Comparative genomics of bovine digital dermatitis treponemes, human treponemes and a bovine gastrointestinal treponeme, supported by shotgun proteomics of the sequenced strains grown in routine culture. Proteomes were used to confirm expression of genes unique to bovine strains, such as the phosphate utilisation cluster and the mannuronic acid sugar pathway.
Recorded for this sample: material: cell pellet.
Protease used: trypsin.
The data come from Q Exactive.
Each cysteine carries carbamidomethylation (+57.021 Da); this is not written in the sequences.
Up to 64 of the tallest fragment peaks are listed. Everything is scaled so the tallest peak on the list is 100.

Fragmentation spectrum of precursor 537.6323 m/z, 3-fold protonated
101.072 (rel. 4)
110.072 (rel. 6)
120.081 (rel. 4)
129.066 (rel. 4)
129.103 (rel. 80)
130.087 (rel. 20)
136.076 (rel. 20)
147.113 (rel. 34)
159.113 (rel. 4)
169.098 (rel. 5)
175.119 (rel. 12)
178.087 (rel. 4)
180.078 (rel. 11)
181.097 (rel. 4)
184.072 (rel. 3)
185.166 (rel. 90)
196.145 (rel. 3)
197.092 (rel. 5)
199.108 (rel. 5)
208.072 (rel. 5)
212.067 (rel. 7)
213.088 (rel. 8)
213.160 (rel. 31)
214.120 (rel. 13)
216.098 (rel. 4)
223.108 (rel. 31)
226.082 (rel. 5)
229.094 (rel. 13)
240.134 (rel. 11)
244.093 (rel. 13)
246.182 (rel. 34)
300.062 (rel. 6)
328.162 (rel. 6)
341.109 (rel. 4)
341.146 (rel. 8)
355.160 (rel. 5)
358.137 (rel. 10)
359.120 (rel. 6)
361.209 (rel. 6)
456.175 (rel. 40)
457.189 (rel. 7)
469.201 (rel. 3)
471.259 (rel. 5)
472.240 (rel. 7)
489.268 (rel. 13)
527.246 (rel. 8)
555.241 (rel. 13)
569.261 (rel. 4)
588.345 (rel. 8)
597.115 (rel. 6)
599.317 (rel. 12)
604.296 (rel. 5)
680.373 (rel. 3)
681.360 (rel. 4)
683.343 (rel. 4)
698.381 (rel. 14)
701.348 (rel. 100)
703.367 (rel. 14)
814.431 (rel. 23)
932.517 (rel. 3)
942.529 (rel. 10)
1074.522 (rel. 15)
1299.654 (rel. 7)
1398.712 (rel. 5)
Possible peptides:
#1 VLVNNEKIPDQDVK (confidence 99%)
Modifications: none
Theoretical neutral mass: 1609.8675 Da
Mass error: +4.7 ppm
From protein: Ribonuclease Y (rny, A0A0B7GVG2)
Protein positions: 463-476
Residues the ladder does not order: V1-L2, N4-E6
Explained peaks: 101.072: Q immonium, 129.103: y(1)-18, 130.087: y(1)-17, 147.113: y(1), 185.166: a(2), 213.088: int PD, 213.160: b(2), 214.120: int VN, 216.098: int NE-28, 226.082: int NE-18, 229.094: int NN, 244.093: int NE, 246.182: y(2), 328.162: int VNN, 341.146: int PDQ, 358.137: int NNE, 359.120: int DQD, 361.209: y(3), 456.175: int PDQD, 471.259: y(4)-18, 472.240: y(4)-17, 489.268: y(4), 555.241: int PDQDV, 604.296: y(5), 701.348: y(6), 814.431: y(7), 942.529: y(8), 1299.654: y(11)